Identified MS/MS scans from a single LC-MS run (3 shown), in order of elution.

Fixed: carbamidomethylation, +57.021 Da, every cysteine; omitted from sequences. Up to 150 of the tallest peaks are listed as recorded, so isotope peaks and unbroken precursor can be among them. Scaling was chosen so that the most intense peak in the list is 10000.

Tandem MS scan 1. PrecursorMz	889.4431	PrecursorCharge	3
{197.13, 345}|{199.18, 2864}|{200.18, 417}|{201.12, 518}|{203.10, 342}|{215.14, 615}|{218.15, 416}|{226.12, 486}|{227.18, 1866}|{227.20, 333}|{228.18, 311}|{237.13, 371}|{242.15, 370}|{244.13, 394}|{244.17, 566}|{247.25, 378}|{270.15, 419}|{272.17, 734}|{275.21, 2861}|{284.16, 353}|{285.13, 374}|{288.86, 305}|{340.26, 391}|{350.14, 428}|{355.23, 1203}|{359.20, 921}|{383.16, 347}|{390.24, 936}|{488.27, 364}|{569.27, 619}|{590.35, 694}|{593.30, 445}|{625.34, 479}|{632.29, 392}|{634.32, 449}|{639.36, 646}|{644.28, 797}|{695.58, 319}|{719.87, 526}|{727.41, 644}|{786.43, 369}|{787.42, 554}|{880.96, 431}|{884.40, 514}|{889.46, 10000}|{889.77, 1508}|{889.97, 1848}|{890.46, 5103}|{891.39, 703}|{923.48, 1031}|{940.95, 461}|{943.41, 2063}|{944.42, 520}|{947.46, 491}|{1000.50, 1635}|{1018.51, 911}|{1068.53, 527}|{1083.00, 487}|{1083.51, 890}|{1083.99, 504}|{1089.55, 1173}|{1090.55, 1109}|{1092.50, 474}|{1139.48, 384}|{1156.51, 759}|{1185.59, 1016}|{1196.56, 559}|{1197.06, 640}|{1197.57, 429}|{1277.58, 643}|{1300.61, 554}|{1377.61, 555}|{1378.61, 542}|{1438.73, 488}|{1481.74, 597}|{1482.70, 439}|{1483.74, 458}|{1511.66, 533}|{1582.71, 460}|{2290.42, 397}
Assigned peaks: 275.21 = y2, 390.24 = y3, 590.35 = y5, 727.41 = y6, 1000.50 = y9, 1185.59 = y11, 593.30 = y11^2, 1300.61 = y12, 940.95 = y17^2, 1083.00 = y19^2, 227.18 = b2, 355.23 = b3, 639.36 = b5, 786.43 = b6, 923.48 = b7, 1481.74 = b12, 1196.56 = b21^2, 1482.70 = y14-H2O, 199.18 = a2, 201.12 = internal SL, 242.15 = internal IQ, 244.13 = internal DK, 285.13 = internal FH, 200.18 = a2 13C, 228.18 = b2 13C, 1083.51 = y19^2 13C, 1197.06 = b21^2 13C, 1197.57 = b21^2 13C2
Call: LIQFHFHWGSLDGQGSEHTVDKK
Posterior probability: 99%
Elemental formula: C121H176N34O35
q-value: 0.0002
Protein: Carbonic anhydrase 2 (CA2, P00918)
Organism: Homo sapiens

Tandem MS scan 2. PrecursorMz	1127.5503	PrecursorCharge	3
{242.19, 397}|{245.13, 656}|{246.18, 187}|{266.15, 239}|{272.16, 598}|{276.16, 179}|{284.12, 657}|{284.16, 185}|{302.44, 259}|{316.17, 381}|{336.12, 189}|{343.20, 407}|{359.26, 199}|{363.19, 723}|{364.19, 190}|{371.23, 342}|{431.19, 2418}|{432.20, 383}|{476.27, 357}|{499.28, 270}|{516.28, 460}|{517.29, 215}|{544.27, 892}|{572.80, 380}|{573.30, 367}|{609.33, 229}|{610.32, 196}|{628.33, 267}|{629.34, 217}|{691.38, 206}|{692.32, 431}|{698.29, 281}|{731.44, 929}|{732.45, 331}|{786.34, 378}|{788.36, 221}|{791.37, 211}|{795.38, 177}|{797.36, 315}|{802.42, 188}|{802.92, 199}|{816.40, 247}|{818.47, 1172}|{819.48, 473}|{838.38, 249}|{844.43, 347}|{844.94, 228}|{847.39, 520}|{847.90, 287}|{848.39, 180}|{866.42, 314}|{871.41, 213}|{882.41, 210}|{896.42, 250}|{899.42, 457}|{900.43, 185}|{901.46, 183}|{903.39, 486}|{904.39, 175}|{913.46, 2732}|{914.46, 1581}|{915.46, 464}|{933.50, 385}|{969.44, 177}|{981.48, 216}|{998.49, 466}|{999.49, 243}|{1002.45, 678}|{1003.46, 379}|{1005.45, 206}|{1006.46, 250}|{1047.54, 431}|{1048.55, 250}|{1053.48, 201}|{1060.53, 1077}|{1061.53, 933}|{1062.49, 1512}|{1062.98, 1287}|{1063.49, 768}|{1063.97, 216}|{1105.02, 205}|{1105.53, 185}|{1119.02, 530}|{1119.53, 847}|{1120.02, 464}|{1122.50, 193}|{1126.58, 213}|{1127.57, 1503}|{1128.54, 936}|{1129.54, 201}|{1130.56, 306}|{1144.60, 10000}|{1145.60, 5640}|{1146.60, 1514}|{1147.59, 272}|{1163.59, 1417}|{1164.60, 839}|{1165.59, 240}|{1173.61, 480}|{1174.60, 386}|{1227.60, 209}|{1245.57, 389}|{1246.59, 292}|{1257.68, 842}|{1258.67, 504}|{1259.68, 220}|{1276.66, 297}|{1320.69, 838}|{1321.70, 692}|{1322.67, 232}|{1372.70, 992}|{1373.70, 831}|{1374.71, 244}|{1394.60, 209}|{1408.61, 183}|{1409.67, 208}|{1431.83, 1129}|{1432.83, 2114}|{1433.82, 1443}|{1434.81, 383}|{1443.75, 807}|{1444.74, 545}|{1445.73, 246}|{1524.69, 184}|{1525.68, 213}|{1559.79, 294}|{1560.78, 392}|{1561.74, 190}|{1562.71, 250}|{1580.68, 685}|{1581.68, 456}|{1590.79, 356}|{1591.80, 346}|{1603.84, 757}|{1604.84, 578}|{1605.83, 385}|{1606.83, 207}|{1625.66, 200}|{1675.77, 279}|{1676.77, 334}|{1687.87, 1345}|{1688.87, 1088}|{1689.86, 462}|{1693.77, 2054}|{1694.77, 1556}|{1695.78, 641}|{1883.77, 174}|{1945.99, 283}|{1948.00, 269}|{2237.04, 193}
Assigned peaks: 246.18 = y2, 359.26 = y3, 731.44 = y6, 818.47 = y7, 933.50 = y8, 1047.54 = y9, 1144.60 = y10, 572.80 = y10^2, 1257.68 = y11, 1372.70 = y12, 1443.75 = y13, 1590.79 = y14, 1687.87 = y15, 844.43 = y15^2, 242.19 = b2, 371.23 = b3, 499.28 = b4, 628.33 = b5, 788.36 = b6, 903.39 = b7, 1002.45 = b8, 1130.56 = b9, 1245.57 = b10, 1580.68 = b13, 1693.77 = b14, 847.39 = b14^2, 969.44 = b16^2, 1062.49 = b18^2, 2237.04 = b19, 1119.02 = b19^2, 1561.74 = y27-NH3^2, 610.32 = b5-H2O, 1675.77 = b14-H2O, 838.38 = b14-H2O^2, 1053.48 = b18-H2O^2, 245.13 = internal PF, 316.17 = internal PFA, 336.12 = internal DYG, 343.20 = internal DVK, 431.19 = internal PFAD, 544.27 = internal PFADI, 432.20 = internal PFAD 13C, 573.30 = y10^2 13C, 732.45 = y6 13C, 819.48 = y7 13C, 904.39 = b7 13C, 1003.46 = b8 13C, 1119.53 = b19^2 13C, 1145.60 = y10 13C, 1146.60 = y10 13C2, 1258.67 = y11 13C, 1259.68 = y11 13C2, 1373.70 = y12 13C, 1374.71 = y12 13C2, 1444.74 = y13 13C, 1581.68 = b13 13C, 1591.80 = y14 13C, 1676.77 = b14-H2O 13C, 1688.87 = y15 13C, 1689.86 = y15 13C2, 1694.77 = b14 13C, 1695.78 = b14 13C2
Call: LKEQECDVKDYGDLPFADIPNDSPFQIVK
Posterior probability: 99%
Elemental formula: C151H230N36O50S
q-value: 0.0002
Protein: Arginase-1 (ARG1, P05089)
Organism: Homo sapiens

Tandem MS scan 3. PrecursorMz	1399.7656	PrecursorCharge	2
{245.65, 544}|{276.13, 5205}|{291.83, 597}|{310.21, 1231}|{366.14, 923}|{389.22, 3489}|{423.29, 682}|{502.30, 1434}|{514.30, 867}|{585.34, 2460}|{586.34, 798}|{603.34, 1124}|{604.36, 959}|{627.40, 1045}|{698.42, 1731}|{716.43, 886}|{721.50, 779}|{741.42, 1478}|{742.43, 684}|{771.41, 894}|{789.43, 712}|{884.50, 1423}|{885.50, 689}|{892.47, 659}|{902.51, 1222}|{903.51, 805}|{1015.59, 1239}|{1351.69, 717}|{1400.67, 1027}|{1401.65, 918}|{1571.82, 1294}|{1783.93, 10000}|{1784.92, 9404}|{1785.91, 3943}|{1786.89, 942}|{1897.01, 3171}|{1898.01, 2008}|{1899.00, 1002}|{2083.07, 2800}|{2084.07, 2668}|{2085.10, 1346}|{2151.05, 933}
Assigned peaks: 604.36 = y6, 741.42 = y7, 1571.82 = y14, 1783.93 = y16, 892.47 = y16^2, 1897.01 = y17, 2083.07 = y18, 276.13 = b2, 389.22 = b3, 502.30 = b4, 603.34 = b5, 716.43 = b6, 902.51 = b7, 1015.59 = b8, 585.34 = b5-H2O, 698.42 = b6-H2O, 884.50 = b7-H2O, 514.30 = internal LTLW, 586.34 = b5-H2O 13C, 885.50 = b7-H2O 13C, 903.51 = b7 13C, 1898.01 = y17 13C, 1899.00 = y17 13C2, 2084.07 = y18 13C
Call: FQILTLWLPDSLTTWEIHGLSLSK
Posterior probability: 90%
Elemental formula: C133H204N30O36
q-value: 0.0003

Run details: Sample species: Homo sapiens. Wound fluid proteins separated by gel; gel regions excised, reduced, alkylated, in-gel trypsin digested; retention time peptide standards spiked; nano-LC with trap column, 90 min gradient; Q Exactive HF data-dependent acquisition, label-free. The sample: material: wound fluid; clinical group: fingertip amputation wound; treatment: silicone finger cap. Peptides were generated by digestion with trypsin. For these measurements the instrument was Q Exactive HF.